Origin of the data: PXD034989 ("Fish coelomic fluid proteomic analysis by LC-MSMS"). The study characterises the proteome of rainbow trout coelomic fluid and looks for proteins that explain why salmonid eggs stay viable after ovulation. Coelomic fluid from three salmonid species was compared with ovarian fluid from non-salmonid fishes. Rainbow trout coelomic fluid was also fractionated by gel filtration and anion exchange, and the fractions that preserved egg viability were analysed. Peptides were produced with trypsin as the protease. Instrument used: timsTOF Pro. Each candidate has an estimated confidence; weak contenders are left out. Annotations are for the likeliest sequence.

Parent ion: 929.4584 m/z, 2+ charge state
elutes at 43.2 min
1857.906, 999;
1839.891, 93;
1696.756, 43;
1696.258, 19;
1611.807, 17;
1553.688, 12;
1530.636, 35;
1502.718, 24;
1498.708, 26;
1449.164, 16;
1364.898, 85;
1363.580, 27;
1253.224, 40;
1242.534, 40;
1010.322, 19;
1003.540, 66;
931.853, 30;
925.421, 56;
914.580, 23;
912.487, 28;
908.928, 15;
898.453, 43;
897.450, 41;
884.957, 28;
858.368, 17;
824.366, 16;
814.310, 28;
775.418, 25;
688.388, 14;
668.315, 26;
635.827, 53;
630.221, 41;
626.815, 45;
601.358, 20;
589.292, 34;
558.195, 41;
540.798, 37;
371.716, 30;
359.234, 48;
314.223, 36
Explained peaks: 359.23 [y3] | 601.36 [y5] | 626.82 [y12-17^2+] | 688.39 [y6] | 775.42 [y7] | 897.45 [prec-64^2+] | 912.49 [y8] | 1498.71 [y14] | 1553.69 [b15-17] | 1611.81 [y15]
Match: M[Oxidation]VLNDGNSVHSSIEALR
Probability correct: 0.90
PTMs: oxidation on M1; Elemental formula: C76H128N24O28S; Calculated mass: 1856.9051 Da; Error: -1.5 ppm; Explained intensity: 12%; Backbone bonds with an ion: 7 of 16; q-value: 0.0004; Protein match: Uncharacterized LOC116054692 (LOC116054692, A0A8C9Y2M6); Location: 333-349; Precursor neutral mass: 1856.902 Da